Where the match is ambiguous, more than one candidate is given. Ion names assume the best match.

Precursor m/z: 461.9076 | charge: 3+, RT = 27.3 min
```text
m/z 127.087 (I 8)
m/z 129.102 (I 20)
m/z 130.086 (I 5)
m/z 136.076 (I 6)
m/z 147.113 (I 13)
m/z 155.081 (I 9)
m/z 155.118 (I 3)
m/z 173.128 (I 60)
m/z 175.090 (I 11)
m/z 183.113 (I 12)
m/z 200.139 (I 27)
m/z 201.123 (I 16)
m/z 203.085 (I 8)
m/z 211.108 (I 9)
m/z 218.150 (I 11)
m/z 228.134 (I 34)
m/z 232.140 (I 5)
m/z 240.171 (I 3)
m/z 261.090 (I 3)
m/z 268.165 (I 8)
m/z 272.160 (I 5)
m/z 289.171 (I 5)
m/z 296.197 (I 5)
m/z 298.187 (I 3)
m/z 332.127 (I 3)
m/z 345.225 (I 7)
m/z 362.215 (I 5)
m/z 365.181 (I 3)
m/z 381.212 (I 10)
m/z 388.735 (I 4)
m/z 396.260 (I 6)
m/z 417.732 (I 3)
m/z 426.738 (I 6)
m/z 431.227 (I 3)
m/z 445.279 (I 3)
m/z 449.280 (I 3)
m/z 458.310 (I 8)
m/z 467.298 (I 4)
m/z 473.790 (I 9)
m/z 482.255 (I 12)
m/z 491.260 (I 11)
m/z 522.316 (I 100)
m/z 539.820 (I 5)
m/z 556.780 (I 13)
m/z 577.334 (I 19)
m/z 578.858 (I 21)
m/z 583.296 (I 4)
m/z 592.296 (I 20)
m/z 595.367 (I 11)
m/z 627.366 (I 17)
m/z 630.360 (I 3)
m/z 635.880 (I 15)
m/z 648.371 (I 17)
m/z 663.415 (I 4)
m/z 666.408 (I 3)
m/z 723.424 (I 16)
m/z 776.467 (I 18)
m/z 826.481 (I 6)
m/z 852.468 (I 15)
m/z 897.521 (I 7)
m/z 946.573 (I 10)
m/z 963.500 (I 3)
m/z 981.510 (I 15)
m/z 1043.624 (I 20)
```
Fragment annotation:
232.140  y(2)
345.225  y(3)
458.310  y(4)
595.367  y(5)
298.187  y(5) 2+
666.408  y(6)
723.424  y(7)
362.215  y(7) 2+
852.468  y(8)
426.738  y(8) 2+
981.510  y(9)
491.260  y(9) 2+
556.780  y(10) 2+
592.296  y(11) 2+
201.123  b(2)
272.160  b(3)
417.732  y(8)-H2O 2+
963.500  y(9)-H2O
482.255  y(9)-H2O 2+
583.296  y(11)-H2O 2+
183.113  b(2)-H2O
173.128  a(2)
332.127  int AME
ID: SLAMEEGAHLLGR
Probability correct: 99%
Formula: C58H98N18O19S; Monoisotopic mass: 1382.6976 Da; Taxon: Akkermansia muciniphila; Observed mass: 1382.701 Da
Looks chimeric with: LNLPGIKAPVYAK (3+), giving y(1) 147.113, y(2) 218.150, b(2) 228.134, y(3) 381.212, y(5) 577.334, y(6) 648.371, y(7) 776.467, y(9) 946.573, y(10) 1043.624

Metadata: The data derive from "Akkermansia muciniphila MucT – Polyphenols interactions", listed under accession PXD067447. The analysed material came from Akkermansia muciniphila ATCC BAA-835. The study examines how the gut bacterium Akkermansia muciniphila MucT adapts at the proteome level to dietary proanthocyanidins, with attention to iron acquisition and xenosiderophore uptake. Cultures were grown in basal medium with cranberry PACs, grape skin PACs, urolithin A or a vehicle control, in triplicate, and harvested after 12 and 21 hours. The proteins were cleaved with trypsin. Fragmentation: HCD; instrument: Orbitrap Exploris 480.